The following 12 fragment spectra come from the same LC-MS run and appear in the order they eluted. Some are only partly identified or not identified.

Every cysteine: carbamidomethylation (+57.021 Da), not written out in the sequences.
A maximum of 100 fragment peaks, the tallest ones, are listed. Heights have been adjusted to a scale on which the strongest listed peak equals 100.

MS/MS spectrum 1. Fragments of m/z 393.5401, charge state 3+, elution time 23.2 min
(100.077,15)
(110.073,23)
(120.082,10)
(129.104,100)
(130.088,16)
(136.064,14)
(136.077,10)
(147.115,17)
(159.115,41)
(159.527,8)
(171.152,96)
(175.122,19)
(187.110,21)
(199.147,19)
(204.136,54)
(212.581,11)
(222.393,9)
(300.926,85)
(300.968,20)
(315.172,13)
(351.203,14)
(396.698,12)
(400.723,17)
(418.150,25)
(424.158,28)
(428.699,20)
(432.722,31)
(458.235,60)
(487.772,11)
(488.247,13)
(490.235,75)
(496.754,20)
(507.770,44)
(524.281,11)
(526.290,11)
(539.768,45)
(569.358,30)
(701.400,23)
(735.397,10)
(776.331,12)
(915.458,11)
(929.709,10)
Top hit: VVDEM(ox)RVEGK isolated at M+1
Reliability: 99%
Close rivals: none found
Cleavages seen: 6 of 9
From protein: GNAT family N-acetyltransferase (RAK27_02420, A0AAW9K2H6)
Peak identities:
- y1-H2O, 129.104
- a2, 171.152
- y8++, 490.235
- y8-CH4SO++, 458.235
- y2, 204.136
- y9++, 539.768
- y9-CH4SO++, 507.770
- y7++, 432.722
- y2-NH3, 187.110
- b2, 199.147
- y7-CH4SO++, 400.723
- y1, 147.115
- y1-NH3, 130.088
- y3-H2O, 315.172
- y8-CH4SO, 915.458
- y6, 735.397

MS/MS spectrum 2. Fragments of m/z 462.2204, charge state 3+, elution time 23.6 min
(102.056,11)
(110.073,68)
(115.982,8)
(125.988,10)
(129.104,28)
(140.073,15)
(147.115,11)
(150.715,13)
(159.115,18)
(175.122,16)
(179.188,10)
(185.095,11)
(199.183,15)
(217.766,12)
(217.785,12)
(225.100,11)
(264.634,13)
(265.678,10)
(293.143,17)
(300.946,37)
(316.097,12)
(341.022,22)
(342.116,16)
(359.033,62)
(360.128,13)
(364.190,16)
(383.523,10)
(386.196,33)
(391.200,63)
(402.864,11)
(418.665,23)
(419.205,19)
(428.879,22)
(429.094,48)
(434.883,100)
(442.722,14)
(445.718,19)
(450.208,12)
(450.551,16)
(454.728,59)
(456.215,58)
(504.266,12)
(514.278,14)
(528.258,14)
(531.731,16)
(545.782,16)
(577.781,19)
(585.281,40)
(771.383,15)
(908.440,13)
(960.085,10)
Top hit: ETM(ox)VHSVGHSER
Reliability: 99%
Close rivals: none found
Precursor mass error: +13.9 ppm
Cleavages seen: 9 of 11
From protein: Valine--tRNA ligase (valS, A0AAW9KDL0)
Peak identities:
- imm(H), 110.073
- y3, 391.200
- y8++, 454.728
- parent-H2O+++, 456.215
- y5, 585.281
- y7++, 386.196
- y11+++, 419.205
- y10++, 577.781
- y8-H2O++, 445.718
- y5++, 293.143
- y1, 175.122
- y10-CH4SO++, 545.782
- y7, 771.383
- y4, 528.258
- b3-H2O, 360.128
- y4++, 264.634
- y8, 908.440
- y9++, 504.266
- int(HS), 225.100
- a1, 102.056

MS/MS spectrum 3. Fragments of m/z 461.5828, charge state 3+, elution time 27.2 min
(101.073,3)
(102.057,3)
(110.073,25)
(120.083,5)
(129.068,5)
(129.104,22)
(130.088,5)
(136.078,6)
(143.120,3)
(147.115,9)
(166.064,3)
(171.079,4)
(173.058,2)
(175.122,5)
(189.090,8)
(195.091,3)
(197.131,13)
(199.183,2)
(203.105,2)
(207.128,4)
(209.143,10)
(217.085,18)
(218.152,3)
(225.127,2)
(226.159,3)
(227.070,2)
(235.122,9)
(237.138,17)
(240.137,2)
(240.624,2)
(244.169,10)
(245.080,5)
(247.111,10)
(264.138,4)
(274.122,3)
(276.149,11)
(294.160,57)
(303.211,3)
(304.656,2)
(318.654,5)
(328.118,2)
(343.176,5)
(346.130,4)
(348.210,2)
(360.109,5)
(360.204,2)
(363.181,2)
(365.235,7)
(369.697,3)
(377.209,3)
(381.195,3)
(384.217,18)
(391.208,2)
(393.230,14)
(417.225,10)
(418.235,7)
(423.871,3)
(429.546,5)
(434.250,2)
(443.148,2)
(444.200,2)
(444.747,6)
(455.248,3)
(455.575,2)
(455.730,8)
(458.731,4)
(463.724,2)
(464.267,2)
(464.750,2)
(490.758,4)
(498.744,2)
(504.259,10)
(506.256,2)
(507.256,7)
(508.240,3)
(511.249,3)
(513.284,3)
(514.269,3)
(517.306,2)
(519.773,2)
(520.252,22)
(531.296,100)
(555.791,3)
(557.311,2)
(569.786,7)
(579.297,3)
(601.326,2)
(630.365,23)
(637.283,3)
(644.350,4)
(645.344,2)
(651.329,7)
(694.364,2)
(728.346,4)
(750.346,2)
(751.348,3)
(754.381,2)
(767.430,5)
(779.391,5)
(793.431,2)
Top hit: RADLTSHEEVPK isolated at M+1
Reliability: 95%
Close rivals: none found
Cleavages seen: 8 of 11
From protein: Response regulator transcription factor (RAK27_01165, A0AAW9K1J1)
Peak identities:
- imm(H), 110.073
- b9++, 520.252
- y1-H2O, 129.104
- y2, 244.169
- y1, 147.115
- b8++, 455.730
- b10++, 569.786
- b3, 343.176
- y1-NH3, 130.088
- b6, 644.350
- imm(E), 102.057
- y2-H2O, 226.159
- y6++, 369.697
- b9-H2O++, 511.249
- parent-H2O+++, 455.248
- b7++, 391.208
- y5, 601.326
- parent-NH3+++, 455.575
- b5, 557.311

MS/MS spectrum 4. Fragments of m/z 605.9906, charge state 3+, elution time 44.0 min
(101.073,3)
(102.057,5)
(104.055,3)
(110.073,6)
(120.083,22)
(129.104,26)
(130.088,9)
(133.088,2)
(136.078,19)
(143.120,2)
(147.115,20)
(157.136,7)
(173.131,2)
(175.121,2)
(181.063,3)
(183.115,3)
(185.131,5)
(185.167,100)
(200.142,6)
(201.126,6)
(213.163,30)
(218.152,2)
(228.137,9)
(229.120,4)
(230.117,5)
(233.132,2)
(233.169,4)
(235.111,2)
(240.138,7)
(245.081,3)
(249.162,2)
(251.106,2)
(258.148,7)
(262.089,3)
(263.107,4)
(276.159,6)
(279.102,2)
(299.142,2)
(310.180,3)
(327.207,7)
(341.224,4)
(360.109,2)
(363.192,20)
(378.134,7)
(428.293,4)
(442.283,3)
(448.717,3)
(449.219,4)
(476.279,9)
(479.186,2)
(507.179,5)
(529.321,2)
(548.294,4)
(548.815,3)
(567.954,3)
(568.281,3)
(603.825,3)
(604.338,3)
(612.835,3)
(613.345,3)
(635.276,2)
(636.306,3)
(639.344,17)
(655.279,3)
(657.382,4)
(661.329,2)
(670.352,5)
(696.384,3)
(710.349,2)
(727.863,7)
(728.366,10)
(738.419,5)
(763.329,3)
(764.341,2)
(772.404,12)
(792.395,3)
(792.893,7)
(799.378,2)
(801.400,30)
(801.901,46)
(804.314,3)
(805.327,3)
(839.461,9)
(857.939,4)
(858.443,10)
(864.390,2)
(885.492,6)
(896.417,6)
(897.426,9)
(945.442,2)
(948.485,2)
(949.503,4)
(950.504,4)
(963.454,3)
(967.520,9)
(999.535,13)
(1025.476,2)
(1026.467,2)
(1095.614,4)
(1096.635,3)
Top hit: VIFDDEKQTVYLSEK isolated at M+2
Reliability: 99%
Close rivals: none found
Cleavages seen: 14 of 14
From protein: FAD:protein FMN transferase (RAK27_12655, A0AAW9K188)
Peak identities:
- a2, 185.167
- y13++ isotope, 801.901
- y13++, 801.400
- b2, 213.163
- y1-H2O, 129.104
- imm(F), 120.083
- y1, 147.115
- y3, 363.192
- imm(Y), 136.078
- y5, 639.344
- y14++ isotope, 858.443
- y12++ isotope, 728.366
- y1-NH3, 130.088
- y4, 476.279
- y8, 967.520
- y7, 839.461
- int(FDD), 378.134
- y2-H2O, 258.148
- y12++, 727.863
- y13-NH3++, 792.893
- int(TV), 201.126
- y2, 276.159
- y11++, 670.352
- int(QT), 230.117
- int(FDDE), 507.179
- imm(E), 102.057
- y6, 738.419
- y8-NH3, 950.504
- y14++, 857.939
- y8-H2O, 949.503
- y9, 1095.614
- int(FD), 263.107
- int(DE), 245.081
- int(TV-H2O), 183.115
- imm(Q), 101.073
- y13-H2O++, 792.395
- y10++, 612.835
- y10-H2O++, 603.825
- int(FD-CO), 235.111
- b11-NH3++, 661.329
- int(DDE), 360.109
- int(TV-CO), 173.131

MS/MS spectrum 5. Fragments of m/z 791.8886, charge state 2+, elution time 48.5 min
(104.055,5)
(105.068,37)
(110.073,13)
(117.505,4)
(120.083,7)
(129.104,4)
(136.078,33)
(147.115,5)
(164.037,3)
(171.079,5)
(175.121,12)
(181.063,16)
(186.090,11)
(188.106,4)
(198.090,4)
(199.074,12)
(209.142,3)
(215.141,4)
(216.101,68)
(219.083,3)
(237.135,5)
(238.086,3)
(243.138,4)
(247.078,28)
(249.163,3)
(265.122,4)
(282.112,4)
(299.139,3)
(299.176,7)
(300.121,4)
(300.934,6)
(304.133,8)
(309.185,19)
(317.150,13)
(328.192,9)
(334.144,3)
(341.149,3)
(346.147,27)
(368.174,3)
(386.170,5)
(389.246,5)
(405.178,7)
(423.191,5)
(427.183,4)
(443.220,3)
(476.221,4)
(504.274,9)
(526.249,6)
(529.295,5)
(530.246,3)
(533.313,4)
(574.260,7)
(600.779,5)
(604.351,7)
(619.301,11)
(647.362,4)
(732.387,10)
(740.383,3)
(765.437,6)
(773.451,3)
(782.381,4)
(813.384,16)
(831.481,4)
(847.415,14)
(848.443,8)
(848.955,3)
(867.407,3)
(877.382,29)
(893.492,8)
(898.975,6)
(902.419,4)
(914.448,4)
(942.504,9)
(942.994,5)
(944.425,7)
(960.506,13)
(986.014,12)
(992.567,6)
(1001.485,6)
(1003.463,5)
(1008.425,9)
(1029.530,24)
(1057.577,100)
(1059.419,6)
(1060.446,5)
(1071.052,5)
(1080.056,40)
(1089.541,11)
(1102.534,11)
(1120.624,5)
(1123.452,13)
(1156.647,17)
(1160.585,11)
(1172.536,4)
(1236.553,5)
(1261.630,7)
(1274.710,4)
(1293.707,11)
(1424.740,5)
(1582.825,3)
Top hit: ASYTAEIDLN(deam)DLEK
Reliability: 99%
Close rivals: none found
Precursor mass error: +13.7 ppm
Cleavages seen: 10 of 13
From protein: Glutamine--fructose-6-phosphate aminotransferase [isomerizing] (glmS, A0AAW9JYT9)
Peak identities:
- imm(Y), 136.078
- y7, 847.415
- y8, 960.506
- y9, 1089.541
- y10, 1160.585
- y5, 619.301
- y6, 732.387
- y4, 504.274
- b3-H2O, 304.133
- y11, 1261.630
- b4-H2O, 405.178
- y1, 147.115
- y3, 389.246
- b4, 423.191
- y1-H2O, 129.104
- b5-H2O, 476.221

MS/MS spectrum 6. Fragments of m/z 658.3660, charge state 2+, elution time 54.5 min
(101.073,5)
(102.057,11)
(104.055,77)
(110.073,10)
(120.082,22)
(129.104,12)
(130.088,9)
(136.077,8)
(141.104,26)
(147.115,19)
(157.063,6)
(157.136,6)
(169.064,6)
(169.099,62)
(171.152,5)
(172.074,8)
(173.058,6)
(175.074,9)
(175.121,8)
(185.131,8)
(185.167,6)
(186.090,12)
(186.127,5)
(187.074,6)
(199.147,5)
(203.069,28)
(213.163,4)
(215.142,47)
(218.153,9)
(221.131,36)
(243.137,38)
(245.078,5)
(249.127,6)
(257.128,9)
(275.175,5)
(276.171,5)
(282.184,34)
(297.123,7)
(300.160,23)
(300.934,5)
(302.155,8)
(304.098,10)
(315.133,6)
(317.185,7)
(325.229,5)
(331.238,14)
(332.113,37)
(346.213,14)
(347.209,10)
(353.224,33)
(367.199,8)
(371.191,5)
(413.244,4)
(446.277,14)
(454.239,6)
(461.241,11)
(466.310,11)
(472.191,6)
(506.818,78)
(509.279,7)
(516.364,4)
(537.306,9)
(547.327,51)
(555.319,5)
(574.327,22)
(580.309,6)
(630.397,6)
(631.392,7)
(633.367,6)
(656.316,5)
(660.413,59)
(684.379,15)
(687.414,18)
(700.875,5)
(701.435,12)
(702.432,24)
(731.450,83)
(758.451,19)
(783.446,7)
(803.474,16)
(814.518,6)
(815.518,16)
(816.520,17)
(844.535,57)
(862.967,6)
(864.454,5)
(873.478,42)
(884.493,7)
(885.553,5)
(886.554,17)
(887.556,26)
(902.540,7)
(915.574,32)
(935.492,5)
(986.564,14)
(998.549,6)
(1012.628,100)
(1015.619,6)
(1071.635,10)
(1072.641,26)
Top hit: N(deam)GMPALAITVATR
Reliability: 98%
Close rivals: none found
Precursor mass error: +15.9 ppm
Cleavages seen: 11 of 12
From protein: M42 family metallopeptidase (RAK27_07355, A0AAW9JV50)
Peak identities:
- y10, 1012.628
- y7, 731.450
- y10++, 506.818
- imm(M), 104.055
- y6, 660.413
- y8, 844.535
- y5, 547.327
- int(PAL), 282.184
- int(PALA), 353.224
- y9, 915.574
- y4, 446.277
- int(PALAI), 466.310
- y3, 347.209
- b3, 304.098
- y1, 175.121
- b2, 173.058
- b5, 472.191
- b7, 656.316
- y2, 276.171

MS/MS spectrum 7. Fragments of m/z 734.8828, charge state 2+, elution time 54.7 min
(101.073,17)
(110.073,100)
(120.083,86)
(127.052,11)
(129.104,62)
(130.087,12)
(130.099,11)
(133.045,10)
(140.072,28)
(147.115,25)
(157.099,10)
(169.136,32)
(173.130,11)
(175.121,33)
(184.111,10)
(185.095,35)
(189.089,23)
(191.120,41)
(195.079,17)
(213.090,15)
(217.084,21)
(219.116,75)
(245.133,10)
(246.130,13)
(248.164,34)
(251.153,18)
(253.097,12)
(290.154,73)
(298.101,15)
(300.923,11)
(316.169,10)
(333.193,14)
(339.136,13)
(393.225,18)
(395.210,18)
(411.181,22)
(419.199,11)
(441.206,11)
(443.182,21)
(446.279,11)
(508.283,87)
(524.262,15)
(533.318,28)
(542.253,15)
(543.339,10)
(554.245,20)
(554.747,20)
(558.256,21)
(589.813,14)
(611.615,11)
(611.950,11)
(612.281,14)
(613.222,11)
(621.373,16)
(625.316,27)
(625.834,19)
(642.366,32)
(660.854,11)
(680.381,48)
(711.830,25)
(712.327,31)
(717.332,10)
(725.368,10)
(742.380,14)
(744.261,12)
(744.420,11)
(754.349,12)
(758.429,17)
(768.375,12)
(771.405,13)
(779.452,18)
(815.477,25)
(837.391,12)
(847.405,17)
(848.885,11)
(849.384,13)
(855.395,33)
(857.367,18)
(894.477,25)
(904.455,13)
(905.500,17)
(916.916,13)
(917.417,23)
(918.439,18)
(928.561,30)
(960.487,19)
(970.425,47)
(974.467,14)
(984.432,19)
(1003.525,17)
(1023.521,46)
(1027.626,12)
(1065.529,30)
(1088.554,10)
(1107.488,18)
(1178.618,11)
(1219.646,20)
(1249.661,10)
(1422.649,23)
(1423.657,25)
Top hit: FAALCFHLPYTK isolated at M+1
Reliability: 90%
Close rivals: none found
Cleavages seen: 10 of 11
From protein: Hydroxymethylglutaryl-CoA synthase (RAK27_11100, A0AAW9K688)
Peak identities:
- imm(H), 110.073
- y4, 508.283
- imm(F), 120.083
- b2, 219.116
- b3, 290.154
- y1-H2O, 129.104
- a2, 191.120
- y2, 248.164
- y8, 1065.529
- y1, 147.115
- int(LCFH), 558.256
- b8, 960.487
- y7, 905.500
- b7, 847.405
- y6, 758.429
- y5, 621.373
- y8-H2O++, 524.262
- y9++, 589.813
- y1-NH3, 130.087
- y11++, 660.854
- y9, 1178.618
- y10, 1249.661
- imm(C(cam)), 133.045

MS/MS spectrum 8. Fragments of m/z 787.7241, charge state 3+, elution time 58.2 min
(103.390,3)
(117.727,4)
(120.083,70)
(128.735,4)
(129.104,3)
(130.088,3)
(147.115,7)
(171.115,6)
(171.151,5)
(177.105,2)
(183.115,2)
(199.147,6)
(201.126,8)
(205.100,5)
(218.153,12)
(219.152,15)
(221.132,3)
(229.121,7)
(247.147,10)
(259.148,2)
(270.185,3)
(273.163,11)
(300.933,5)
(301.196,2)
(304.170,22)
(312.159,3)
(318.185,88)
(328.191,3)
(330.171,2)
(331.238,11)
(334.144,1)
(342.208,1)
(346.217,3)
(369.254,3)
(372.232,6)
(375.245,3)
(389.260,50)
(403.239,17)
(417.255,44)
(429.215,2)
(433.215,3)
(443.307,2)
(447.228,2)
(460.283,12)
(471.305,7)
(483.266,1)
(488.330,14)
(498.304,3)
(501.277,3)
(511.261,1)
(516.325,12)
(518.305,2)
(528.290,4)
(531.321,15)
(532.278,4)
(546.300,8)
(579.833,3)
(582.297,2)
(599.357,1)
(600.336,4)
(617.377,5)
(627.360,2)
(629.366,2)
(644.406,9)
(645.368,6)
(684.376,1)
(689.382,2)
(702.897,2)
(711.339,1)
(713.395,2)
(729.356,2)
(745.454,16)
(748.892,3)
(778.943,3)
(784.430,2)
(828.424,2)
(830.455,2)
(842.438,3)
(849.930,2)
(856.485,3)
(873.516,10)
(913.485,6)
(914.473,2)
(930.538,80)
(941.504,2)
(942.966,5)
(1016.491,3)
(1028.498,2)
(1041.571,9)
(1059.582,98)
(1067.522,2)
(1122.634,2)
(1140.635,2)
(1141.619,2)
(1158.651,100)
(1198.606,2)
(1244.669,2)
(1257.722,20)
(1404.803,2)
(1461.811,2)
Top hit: EVTFGEW(ox)GLQAVDSHWITNR
Reliability: 40%
Close rivals: none found
Peak identities:
- imm(F), 120.083
- a2, 201.126
- b2, 229.121
- y7, 913.485
- y16++, 942.966
- b3-H2O, 312.159
- y13++, 748.892
- y17++, 1016.491
- y10, 1198.606
- y14++, 849.930
- y8, 1028.498
- y5, 689.382
- b3, 330.171

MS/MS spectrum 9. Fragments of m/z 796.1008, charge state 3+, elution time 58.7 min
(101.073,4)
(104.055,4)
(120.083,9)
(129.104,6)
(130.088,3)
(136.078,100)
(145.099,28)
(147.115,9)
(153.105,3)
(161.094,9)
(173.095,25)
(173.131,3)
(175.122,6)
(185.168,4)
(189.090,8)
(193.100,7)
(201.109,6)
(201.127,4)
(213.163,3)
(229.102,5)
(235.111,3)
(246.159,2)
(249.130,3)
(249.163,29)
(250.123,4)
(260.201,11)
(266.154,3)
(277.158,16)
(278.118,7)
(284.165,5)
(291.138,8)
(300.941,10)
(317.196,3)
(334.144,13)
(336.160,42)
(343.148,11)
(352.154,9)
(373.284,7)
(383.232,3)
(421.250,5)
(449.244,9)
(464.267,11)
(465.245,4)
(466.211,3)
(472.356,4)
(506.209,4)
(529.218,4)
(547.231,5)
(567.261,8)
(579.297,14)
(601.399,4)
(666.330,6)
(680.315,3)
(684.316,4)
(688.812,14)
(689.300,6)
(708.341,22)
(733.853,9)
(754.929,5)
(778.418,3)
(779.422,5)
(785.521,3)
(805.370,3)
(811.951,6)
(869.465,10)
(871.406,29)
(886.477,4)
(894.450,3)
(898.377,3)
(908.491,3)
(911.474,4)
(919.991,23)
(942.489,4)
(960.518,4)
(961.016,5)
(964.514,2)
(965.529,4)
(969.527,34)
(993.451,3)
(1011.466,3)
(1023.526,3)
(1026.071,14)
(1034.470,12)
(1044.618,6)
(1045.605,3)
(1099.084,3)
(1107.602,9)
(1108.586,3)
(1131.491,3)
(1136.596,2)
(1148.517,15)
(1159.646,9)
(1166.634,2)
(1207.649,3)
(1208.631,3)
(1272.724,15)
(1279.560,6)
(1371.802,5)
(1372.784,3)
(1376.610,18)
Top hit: TAYIVTN(deam)NHVIDGSDAIEVILK
Reliability: 90%
Close rivals: TAYIVTNN(deam)HVIDGSDAIEVILK (confidence 10%)
Too few site-determining ions to place the modification firmly.
Precursor mass error: +15.8 ppm
Cleavages seen: 16 of 21
From protein: Trypsin-like peptidase domain-containing protein (RAK27_14345, A0AAW9KCJ5)
Peak identities, assuming the first:
- imm(Y), 136.078
- b3, 336.160
- y18++, 969.527
- int(YI-CO), 249.163
- a2, 145.099
- b2, 173.095
- y17++, 919.991
- int(YI), 277.158
- y12, 1272.724
- y19++, 1026.071
- int(NHVI), 464.267
- y2, 260.201
- y16++, 869.465
- b4, 449.244
- y11, 1159.646
- y1, 147.115
- y20++, 1107.602
- y3, 373.284
- y1-H2O, 129.104
- y15++, 811.951
- y18-NH3++, 961.016
- a4, 421.250
- y13, 1371.802
- y14++, 754.929
- y5, 601.399
- y18-H2O++, 960.518
- y4, 472.356
- int(VT), 201.127
- int(IV-CO), 185.168
- y17-NH3++, 911.474
- y1-NH3, 130.088
- int(IV), 213.163
- y7, 785.521
- int(VT-CO), 173.131
- int(AY), 235.111
- y20-NH3++, 1099.084
- int(N(deam)NHV), 466.211

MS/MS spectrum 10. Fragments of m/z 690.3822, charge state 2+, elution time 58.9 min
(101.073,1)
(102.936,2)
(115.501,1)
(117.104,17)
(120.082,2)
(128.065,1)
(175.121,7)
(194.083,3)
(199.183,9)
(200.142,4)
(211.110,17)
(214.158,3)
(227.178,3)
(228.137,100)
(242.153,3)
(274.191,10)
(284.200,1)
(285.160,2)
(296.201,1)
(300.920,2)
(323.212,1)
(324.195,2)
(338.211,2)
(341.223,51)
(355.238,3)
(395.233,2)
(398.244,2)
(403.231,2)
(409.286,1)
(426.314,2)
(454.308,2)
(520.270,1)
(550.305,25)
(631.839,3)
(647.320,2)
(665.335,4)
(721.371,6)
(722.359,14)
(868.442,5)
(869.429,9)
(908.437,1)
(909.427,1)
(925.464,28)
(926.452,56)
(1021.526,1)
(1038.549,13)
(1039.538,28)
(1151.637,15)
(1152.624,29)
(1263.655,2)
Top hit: VQLIGFGN(deam)FEVR
Reliability: 99%
Close rivals: none found
Precursor mass error: +18.4 ppm
Cleavages seen: 10 of 11
Peak identities:
- b2, 228.137
- y8, 926.452
- b3, 341.223
- y10, 1152.624
- y9, 1039.538
- y4, 550.305
- b2-NH3, 211.110
- y6, 722.359
- y2, 274.191
- int(LI-CO), 199.183
- y7, 869.429
- y1, 175.121
- y5, 665.335
- a2, 200.142
- int(QL), 242.153
- int(QL-CO), 214.158
- y11-H2O++, 631.839
- int(LI), 227.178
- int(QLI), 355.238
- a4, 426.314
- b3-NH3, 324.195
- imm(F), 120.082
- y3, 403.231
- y11-NH3, 1263.655
- b4, 454.308
- y5-H2O, 647.320
- y8-NH3, 909.427
- y8-H2O, 908.437
- int(LIG), 284.200
- y9++, 520.270
- imm(Q), 101.073
- b3-H2O, 323.212
- y9-H2O, 1021.526

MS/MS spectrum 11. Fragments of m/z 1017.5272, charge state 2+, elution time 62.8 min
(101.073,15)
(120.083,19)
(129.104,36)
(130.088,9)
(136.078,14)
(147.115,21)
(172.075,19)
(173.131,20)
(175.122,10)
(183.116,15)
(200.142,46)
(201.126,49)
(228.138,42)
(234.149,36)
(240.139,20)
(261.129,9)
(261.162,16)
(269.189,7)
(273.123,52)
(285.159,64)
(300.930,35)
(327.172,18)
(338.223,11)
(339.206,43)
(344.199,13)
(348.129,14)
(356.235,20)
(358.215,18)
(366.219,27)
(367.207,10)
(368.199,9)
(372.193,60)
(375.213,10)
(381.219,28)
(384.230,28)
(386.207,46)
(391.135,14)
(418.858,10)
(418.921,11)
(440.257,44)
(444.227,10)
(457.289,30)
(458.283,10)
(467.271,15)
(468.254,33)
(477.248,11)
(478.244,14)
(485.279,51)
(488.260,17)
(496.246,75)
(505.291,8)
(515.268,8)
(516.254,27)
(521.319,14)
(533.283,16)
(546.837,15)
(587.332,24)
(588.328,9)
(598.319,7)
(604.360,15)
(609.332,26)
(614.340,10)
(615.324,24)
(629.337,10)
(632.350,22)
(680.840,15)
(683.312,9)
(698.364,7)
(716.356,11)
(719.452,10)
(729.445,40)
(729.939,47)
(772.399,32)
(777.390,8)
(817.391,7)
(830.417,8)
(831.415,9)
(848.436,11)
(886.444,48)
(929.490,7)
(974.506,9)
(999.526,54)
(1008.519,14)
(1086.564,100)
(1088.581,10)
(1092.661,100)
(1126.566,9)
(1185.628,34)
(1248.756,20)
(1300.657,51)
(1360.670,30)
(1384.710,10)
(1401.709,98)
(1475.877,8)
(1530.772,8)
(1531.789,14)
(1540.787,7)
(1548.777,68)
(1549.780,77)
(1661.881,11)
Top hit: VTGNLFTDVSLNYIDFSK isolated at M+1
Reliability: 99%
Close rivals: none found
Cleavages seen: 15 of 17
From protein: TetR/AcrR family transcriptional regulator (RAK27_08260, A0AAW9JVJ9)
Peak identities:
- y9, 1086.564
- y12, 1401.709
- y13 isotope, 1549.780
- y4, 496.246
- y13, 1548.777
- int(GNL), 285.159
- b4, 372.193
- y8, 999.526
- int(TGN), 273.123
- y11, 1300.657
- b5, 485.279
- b2, 201.126
- y7, 886.444
- int(TGNL), 386.207
- int(NL-CO), 200.142
- int(NL), 228.138
- y1-H2O, 129.104
- y2, 234.149
- y10, 1185.628
- b5-NH3, 468.254
- y6, 772.399
- y3, 381.219
- y5, 609.332
- b6-NH3, 615.324
- b6, 632.350
- y1, 147.115
- a2, 173.131
- b3-H2O, 240.139
- imm(F), 120.083
- int(GN), 172.075
- int(LF), 261.162
- b5-H2O, 467.271
- b2-H2O, 183.116
- imm(Y), 136.078
- parent-NH3++, 1008.519
- a4, 344.199
- y14, 1661.881
- b6-H2O, 614.340
- y1-NH3, 130.088
- b8-H2O isotope, 831.415
- b8-H2O, 830.417
- y13-H2O, 1530.772
- b9-H2O, 929.490

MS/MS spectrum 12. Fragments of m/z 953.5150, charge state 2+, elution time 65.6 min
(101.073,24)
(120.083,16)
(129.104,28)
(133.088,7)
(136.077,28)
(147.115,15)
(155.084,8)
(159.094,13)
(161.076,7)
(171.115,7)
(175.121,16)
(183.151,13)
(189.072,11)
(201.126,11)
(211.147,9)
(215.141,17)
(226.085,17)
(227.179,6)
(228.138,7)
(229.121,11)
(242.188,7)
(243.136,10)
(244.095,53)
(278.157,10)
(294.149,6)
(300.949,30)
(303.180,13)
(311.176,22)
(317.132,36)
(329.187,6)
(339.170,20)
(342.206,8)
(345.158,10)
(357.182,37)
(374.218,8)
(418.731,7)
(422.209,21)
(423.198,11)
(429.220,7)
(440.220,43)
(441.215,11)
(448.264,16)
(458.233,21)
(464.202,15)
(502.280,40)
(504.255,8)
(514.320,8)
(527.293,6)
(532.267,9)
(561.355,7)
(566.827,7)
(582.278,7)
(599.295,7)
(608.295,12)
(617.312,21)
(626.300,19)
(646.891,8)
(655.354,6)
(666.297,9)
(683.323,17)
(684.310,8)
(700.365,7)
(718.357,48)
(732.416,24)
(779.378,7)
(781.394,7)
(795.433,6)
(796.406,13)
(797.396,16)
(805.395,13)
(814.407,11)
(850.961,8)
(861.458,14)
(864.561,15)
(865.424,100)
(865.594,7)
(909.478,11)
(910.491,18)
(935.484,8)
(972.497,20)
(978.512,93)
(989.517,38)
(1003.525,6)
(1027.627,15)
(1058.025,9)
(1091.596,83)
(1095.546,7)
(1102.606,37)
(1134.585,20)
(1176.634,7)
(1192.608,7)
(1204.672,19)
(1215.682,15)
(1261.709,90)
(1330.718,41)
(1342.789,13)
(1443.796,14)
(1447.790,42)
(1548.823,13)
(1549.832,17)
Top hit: ENLTWGLLLFTDQAGAR isolated at M+1
Reliability: 99%
Close rivals: none found
Cleavages seen: 14 of 16
From protein: Diguanylate cyclase (RAK27_11110, A0AAW9K4U4)
Peak identities:
- y8, 865.424
- y9, 978.512
- y12, 1261.709
- y10, 1091.596
- b2, 244.095
- y7, 718.357
- b4-H2O, 440.220
- y13, 1447.790
- y5, 502.280
- b3, 357.182
- imm(Q), 101.073
- b4, 458.233
- y6, 617.312
- b3-H2O, 339.170
- b5-H2O, 626.300
- y11, 1204.672
- b8-NH3, 910.491
- b2-H2O, 226.085
- y14 isotope, 1549.832
- int(LT), 215.141
- b6-H2O, 683.323
- imm(F), 120.083
- b7-NH3, 797.396
- y1, 175.121
- y3, 303.180
- imm(W), 159.094
- b7-H2O, 796.406
- y14, 1548.823
- b8-H2O, 909.478
- b7, 814.407
- int(TWG), 345.158
- y4, 374.218
- b6-NH3, 684.310
- int(NL), 228.138
- y6-H2O, 599.295
- int(GL), 171.115
- int(LL), 227.179
- a3, 329.187

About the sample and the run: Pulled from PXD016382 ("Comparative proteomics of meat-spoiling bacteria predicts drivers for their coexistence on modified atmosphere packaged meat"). Sample conditions: material: bacterial cells; medium: meat simulation medium; time: exponential growth phase. Proteins were cut into peptides with trypsin. Instrument: Q Exactive HF-X, HCD.